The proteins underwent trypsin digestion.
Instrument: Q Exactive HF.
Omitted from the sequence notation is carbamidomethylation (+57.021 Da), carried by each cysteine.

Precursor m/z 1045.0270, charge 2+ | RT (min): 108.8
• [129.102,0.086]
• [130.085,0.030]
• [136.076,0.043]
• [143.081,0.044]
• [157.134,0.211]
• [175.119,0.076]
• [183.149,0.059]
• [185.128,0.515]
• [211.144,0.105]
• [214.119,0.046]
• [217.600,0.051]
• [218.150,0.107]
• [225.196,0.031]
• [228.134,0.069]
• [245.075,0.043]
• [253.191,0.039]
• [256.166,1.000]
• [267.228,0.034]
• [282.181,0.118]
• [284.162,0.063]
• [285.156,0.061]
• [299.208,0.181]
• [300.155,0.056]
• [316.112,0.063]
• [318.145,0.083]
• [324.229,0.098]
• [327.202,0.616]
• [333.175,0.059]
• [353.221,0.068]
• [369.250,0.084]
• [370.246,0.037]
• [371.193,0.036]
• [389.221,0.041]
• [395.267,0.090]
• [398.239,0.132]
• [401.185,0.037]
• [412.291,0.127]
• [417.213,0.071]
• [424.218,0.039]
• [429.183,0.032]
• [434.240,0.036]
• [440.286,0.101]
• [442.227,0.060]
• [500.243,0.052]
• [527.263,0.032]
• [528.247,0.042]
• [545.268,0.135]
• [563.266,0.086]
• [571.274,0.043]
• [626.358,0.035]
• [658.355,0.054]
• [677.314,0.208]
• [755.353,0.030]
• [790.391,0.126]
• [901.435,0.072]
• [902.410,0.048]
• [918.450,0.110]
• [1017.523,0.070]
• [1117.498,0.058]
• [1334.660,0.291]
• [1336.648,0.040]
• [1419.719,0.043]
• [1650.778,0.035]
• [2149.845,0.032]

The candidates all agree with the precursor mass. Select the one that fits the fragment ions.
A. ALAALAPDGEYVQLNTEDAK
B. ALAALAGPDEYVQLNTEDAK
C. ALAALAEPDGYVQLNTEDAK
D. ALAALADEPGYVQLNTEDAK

D, ALAALADEPGYVQLNTEDAK.

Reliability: confident
Peak identities: 129.102 is y1-H2O | 130.085 is y1-NH3 | 136.076 is imm. Y | 143.081 is int. AA | 157.134 is a2 | 185.128 is b2 | 218.150 is y2 | 228.134 is int. VQ | 245.075 is int. DE | 256.166 is b3 | 299.208 is a4 | 300.155 is int. LAD | 316.112 is int. ADE | 318.145 is int. PGY | 327.202 is b4 | 333.175 is y3 | 369.250 is int. LAAL | 371.193 is int. ALAD | 412.291 is a5 | 417.213 is int. PGYV | 440.286 is b5 | 545.268 is int. PGYVQ | 563.266 is y5 | 626.358 is b7 | 658.355 is int. PGYVQL | 677.314 is y6 | 790.391 is y7 | 901.435 is y8-NH3 | 918.450 is y8 | 1017.523 is y9 | 1334.660 is y12